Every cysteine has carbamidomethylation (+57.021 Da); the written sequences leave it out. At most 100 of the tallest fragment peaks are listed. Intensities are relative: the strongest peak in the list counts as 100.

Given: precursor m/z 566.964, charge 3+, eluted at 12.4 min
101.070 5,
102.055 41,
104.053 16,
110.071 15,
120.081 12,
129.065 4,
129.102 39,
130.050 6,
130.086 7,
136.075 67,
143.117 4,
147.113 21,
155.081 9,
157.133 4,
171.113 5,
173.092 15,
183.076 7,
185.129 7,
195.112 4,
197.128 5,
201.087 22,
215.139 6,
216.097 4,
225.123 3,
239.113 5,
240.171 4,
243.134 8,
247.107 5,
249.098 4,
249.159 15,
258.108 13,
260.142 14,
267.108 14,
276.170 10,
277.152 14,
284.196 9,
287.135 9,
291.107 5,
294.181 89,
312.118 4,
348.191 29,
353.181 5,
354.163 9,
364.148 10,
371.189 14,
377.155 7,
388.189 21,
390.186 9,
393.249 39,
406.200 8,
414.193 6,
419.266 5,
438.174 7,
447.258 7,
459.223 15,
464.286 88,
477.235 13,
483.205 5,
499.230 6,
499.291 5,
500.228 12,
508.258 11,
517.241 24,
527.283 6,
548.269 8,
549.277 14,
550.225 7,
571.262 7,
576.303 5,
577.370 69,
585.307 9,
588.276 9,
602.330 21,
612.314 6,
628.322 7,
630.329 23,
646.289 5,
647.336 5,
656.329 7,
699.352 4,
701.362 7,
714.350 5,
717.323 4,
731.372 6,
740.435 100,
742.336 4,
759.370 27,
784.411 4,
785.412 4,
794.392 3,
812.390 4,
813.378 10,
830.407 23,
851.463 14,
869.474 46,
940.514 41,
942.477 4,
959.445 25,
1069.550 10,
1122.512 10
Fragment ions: 147.113 = y_1, 294.181 = y_2, 393.249 = y_3, 197.128 = y_3(2+), 464.286 = y_4, 577.370 = y_5, 740.435 = y_6, 869.474 = y_7, 940.514 = y_8, 1069.550 = y_9, 260.142 = b_2, 517.241 = b_4, 630.329 = b_5, 759.370 = b_6, 830.407 = b_7, 959.445 = b_8, 1122.512 = b_9, 129.102 = y_1-H2O, 130.086 = y_1-NH3, 276.170 = y_2-H2O, 277.152 = y_2-NH3, 447.258 = y_4-NH3, 851.463 = y_7-H2O, 647.336 = y_11-H2O(2+), 499.230 = b_4-H2O, 612.314 = b_5-H2O, 742.336 = b_6-NH3, 812.390 = b_7-H2O, 813.378 = b_7-NH3, 602.330 = a_5, 731.372 = a_6, 143.117 = AV-CO internal, 157.133 = LA-CO internal, 171.113 = AV internal, 173.092 = EA-CO internal, 183.076 = EA-H2O internal, 185.129 = LA internal, 201.087 = EA internal, 215.139 = EL-CO internal, 225.123 = EL-H2O internal, 243.134 = EL internal, 258.108 = QE internal, 284.196 = LAV internal, 348.191 = YLA internal, 353.181 = QEL-H2O internal, 364.148 = AEY internal, 371.189 = QEL internal, 388.189 = EYL-H2O internal, 406.200 = EYL internal, 477.235 = AEYL internal, 101.070 = imm Q, 102.055 = imm E, 104.053 = imm M, 120.081 = imm F, 136.075 = imm Y
Match: MKQELEAEYLAVFK
Confidence: high
Alternative assignments: -
Mods: none
Formula: C78H123N17O23S
Monoisotopic mass: 1697.8698 Da
Share of listed intensity explained: 78%
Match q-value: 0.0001
Measured neutral mass: 1697.870 Da

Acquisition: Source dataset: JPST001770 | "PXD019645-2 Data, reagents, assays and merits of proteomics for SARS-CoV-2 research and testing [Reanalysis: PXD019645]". Cell line proteomes, deep-scale with peptide fractionation; LC-MS/MS on an Orbitrap Fusion Lumos; reanalysed with MaxQuant. The protease here was trypsin. Instrument for these spectra: Orbitrap Fusion Lumos.